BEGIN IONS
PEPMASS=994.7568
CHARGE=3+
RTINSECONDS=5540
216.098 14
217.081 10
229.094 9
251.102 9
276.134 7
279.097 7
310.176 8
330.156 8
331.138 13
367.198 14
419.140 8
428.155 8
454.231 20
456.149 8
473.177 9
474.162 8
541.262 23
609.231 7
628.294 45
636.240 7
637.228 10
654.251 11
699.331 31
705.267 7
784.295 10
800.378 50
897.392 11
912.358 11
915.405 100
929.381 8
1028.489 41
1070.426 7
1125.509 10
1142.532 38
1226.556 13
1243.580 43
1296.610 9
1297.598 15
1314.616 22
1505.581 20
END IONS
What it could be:
1) GNGFDYFQSASESDYATNLDTASSSGYK 0.99
Mods: none; Calculated mass: 2981.2475 Da; Precursor mass error: +0.4 ppm; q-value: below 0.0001; Precursor neutral mass: 2981.249 Da
Annotated peaks: 216.098: int QS; 217.081: int SE; 229.094: b_3; 251.102: int DY-CO; 276.134: int FQ; 279.097: int DY; 310.176: y_2; 367.198: y_3; 419.140: int SESD; 454.231: y_4; 473.177: b_5-H2O; 474.162: b_5-NH3; 541.262: y_5; 628.294: y_6; 636.240: b_6-H2O; 637.228: b_6-NH3; 654.251: b_6; 699.331: y_7; 784.295: b_7-NH3; 800.378: y_8; 897.392: y_9-H2O; 912.358: b_8-NH3; 915.405: y_9; 929.381: b_8; 1028.489: y_10; 1070.426: b_10-NH3; 1125.509: y_11-NH3; 1142.532: y_11; 1226.556: y_12-NH3; 1243.580: y_12; 1296.610: y_13-H2O; 1297.598: y_13-NH3; 1314.616: y_13; 1505.581: b_14

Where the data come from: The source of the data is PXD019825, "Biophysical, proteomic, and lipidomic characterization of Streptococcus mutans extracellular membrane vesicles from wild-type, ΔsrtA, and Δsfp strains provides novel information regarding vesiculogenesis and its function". Sample species: Streptococcus mutans serotype C. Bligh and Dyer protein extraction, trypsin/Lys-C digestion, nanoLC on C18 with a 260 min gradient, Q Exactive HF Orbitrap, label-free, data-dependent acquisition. Experimental condition: material: cytoplasmic membrane; medium: Terleckyj defined medium; genotype: srtA deletion. The sample was digested using trypsin. The data come from Q Exactive HF.